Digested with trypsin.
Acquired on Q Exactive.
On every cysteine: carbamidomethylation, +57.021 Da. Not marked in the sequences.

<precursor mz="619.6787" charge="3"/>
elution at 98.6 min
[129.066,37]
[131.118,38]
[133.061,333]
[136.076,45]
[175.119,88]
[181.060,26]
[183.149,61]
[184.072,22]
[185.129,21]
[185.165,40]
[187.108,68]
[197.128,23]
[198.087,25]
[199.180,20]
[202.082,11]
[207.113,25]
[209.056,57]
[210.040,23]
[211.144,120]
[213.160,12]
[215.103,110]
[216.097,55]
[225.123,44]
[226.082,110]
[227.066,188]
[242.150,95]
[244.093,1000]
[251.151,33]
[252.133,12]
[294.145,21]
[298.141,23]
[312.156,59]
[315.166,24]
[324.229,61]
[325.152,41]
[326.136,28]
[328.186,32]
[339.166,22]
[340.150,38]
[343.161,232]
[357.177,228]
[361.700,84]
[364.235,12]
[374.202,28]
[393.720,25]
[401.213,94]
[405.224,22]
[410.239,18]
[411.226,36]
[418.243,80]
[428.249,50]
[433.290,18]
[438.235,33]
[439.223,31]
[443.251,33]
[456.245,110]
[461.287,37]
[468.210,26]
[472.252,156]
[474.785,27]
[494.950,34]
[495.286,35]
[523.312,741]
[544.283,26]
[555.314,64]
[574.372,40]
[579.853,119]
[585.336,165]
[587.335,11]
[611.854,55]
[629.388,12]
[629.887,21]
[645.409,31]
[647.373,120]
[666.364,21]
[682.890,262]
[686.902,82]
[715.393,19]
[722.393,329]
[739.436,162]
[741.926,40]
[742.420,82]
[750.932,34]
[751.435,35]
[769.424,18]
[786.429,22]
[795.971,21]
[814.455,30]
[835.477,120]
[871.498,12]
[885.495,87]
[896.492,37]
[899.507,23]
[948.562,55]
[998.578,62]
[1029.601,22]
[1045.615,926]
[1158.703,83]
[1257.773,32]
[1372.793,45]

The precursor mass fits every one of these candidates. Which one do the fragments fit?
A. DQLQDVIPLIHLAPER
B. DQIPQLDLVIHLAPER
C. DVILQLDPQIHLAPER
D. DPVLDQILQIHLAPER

A
Count of matched b and y ions: 22 for A, 12 for B, 11 for C and 10 for D.

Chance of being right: 0.99
Assignments:
244.093	b2
1045.615	y9
523.312	y9^2
722.393	y6
343.161	internal-QDV
357.177	b3
227.066	b2-NH3
585.336	y5
472.252	y4
211.144	internal-IP
835.477	y7
579.853	y10^2
226.082	b2-H2O
456.245	internal-LQDV
215.103	internal-DV
242.150	internal-QL
401.213	y3
175.119	y1
361.700	y6^2
1158.703	y10
686.902	y12^2
742.420	y13-NH3^2
418.243	y7^2
187.108	internal-DV-CO
183.149	internal-IP-CO
324.229	internal-IPL
216.097	a2
948.562	y8
1372.793	y12
185.165	internal-VI-CO
574.372	internal-PLIHL
741.926	y13-H2O^2
340.150	b3-NH3
461.287	internal-PLIH
411.226	internal-LAPE
751.435	y13^2+i
750.932	y13^2
251.151	internal-IH
1257.773	y11
328.186	internal-DVI
645.409	internal-PLIHLA
474.785	y8^2
468.210	b4-NH3
298.141	internal-APE
339.166	b3-H2O
185.129	internal-LA
364.235	internal-LIH
871.498	y15^2
629.388	y11^2
213.160	internal-VI